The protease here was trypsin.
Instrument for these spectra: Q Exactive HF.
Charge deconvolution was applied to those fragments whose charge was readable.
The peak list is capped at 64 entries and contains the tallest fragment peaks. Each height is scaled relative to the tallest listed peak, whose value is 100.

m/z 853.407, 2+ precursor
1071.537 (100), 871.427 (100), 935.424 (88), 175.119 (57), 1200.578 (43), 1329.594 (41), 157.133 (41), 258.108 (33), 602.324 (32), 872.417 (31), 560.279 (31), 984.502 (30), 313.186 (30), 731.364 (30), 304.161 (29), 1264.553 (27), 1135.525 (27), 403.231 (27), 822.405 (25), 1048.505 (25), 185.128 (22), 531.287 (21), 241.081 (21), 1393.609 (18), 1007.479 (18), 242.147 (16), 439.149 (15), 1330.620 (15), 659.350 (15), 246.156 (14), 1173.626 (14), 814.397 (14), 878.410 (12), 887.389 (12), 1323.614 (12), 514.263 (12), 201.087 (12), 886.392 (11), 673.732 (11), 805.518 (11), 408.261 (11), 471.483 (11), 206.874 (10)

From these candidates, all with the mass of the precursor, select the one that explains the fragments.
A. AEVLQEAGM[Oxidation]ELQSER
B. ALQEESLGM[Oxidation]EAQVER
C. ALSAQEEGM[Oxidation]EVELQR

Answer: B, ALQEESLGM[Oxidation]EAQVER. b and y ions that find a matching peak: 3 for A, 13 for B and 2 for C.

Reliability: 99%
Interpreted peaks: 1071.537 = y10-CH4SO+ | 871.427 = y8-CH4SO+ | 935.424 = y8+ | 175.119 = y1+ | 1200.578 = y11-CH4SO+ | 157.133 = a2+ | 258.108 = internal-QE | 602.324 = y5+ | 313.186 = b3+ | 731.364 = y6+ | 304.161 = y2+ | 1135.525 = y10+ | 403.231 = y3+ | 1048.505 = y9+ | 185.128 = b2+ | 531.287 = y4+ | 1393.609 = y12+ | 242.147 = internal-LQ | 878.410 = y7+ | 514.263 = y4-NH3+ | 201.087 = internal-EA